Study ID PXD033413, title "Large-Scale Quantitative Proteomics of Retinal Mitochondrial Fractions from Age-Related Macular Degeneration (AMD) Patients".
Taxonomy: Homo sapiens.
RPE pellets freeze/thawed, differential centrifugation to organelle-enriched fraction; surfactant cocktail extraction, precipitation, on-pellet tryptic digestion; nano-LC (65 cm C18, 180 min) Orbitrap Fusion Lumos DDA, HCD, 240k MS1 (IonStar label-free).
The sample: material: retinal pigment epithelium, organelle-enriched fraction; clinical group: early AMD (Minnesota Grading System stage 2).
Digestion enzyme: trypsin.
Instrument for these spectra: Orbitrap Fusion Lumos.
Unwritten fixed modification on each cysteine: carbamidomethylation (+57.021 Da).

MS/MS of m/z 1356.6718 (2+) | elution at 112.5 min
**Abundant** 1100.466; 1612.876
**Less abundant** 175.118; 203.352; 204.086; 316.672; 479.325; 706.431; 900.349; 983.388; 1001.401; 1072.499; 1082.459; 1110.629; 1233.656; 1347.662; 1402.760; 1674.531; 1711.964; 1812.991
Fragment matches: y1 175.118 | y6 706.431 | y10 1110.629 | y12 1402.760 | y14 1612.876 | y15 1711.964 | y16 1812.991 | y23²⁺ 1233.656 | b9 900.349 | b10 1001.401 | b11 1100.466 | b10-H2O 983.388 | b11-H2O 1082.459 | precursor-H2O²⁺ 1347.662
Best hit: MDSGDGVTHTVPIYEGYALPHAILR
Probability: 0.90
Intensity explained: 86%
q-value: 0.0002
Precursor neutral mass: 2711.329 Da